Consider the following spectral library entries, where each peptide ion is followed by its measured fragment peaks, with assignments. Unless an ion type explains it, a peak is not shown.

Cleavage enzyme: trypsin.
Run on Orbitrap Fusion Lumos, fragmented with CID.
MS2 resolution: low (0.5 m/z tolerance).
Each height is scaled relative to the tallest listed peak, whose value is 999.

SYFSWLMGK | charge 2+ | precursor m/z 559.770
mz 204.14 abund 46 (y2)
mz 223.10 abund 308 (a2)
mz 251.11 abund 191 (b2)
mz 335.12 abund 90 (y3)
mz 398.11 abund 116 (b3)
mz 448.20 abund 56 (y4)
mz 485.16 abund 37 (b4)
mz 550.60 abund 190 (parent-H2O^2)
mz 634.14 abund 64 (y5)
mz 721.14 abund 247 (y6)
mz 784.21 abund 60 (b6)
mz 868.26 abund 999 (y7)
mz 897.18 abund 35 (b7-H2O)
mz 915.14 abund 87 (b7)
Probability: 0.99

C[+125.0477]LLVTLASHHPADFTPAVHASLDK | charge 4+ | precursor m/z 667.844
mz 314.15 abund 203 (a2)
mz 335.76 abund 56 (y6^2)
mz 342.14 abund 336 (b2)
mz 455.25 abund 243 (b3)
mz 469.28 abund 162 (y9^2)
mz 490.29 abund 151 (y14^3)
mz 533.07 abund 180 (y5)
mz 554.36 abund 89 (b4)
mz 634.29 abund 197 (y18^3 or b17^3)
mz 705.55 abund 572 (y20^3)
mz 738.61 abund 999 (y21^3)
mz 742.44 abund 78 (b13^2)
mz 776.47 abund 460 (y22^3)
mz 803.40 abund 144 (y15^2)
mz 815.79 abund 69 (b14^2)
mz 857.38 abund 144 (b15-H2O^2)
mz 866.24 abund 94 (b15^2)
mz 937.31 abund 244 (y9)
mz 950.49 abund 308 (b17^2)
mz 999.86 abund 90 (b18^2)
Probability: 0.99

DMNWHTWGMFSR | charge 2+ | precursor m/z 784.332
mz 361.06 abund 145 (b3)
mz 409.17 abund 120 (y3)
mz 511.09 abund 107 (y8^2)
mz 539.98 abund 98 (y4)
mz 546.87 abund 85 (b4)
mz 597.01 abund 367 (y5)
mz 655.97 abund 172 (a5)
mz 661.06 abund 260 (y10^2)
mz 683.88 abund 303 (b5)
mz 726.57 abund 369 (y11^2)
mz 775.12 abund 384 (parent-H2O^2)
mz 884.14 abund 796 (y7)
mz 971.17 abund 150 (b7)
mz 1021.29 abund 999 (y8)
mz 1306.32 abund 91 (b10)
Probability: 0.99

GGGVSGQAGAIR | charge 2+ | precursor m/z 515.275
mz 175.02 abund 63 (y1)
mz 271.05 abund 194 (b4 or y2-NH3)
mz 288.18 abund 133 (y2)
mz 358.06 abund 126 (b5)
mz 359.12 abund 87 (y3)
mz 387.06 abund 55 (a6)
mz 397.05 abund 44 (b6-H2O)
mz 415.13 abund 46 (b6)
mz 416.08 abund 250 (y4)
mz 458.09 abund 102 (y10^2)
mz 487.10 abund 275 (y5)
mz 506.22 abund 846 (parent-H2O^2)
mz 596.12 abund 41 (b8-H2O)
mz 614.06 abund 100 (b8)
mz 615.21 abund 95 (y6)
mz 671.12 abund 33 (b9)
mz 672.21 abund 410 (y7)
mz 724.27 abund 32 (b10-H2O)
mz 759.26 abund 999 (y8)
mz 855.24 abund 91 (b11)
Probability: 0.99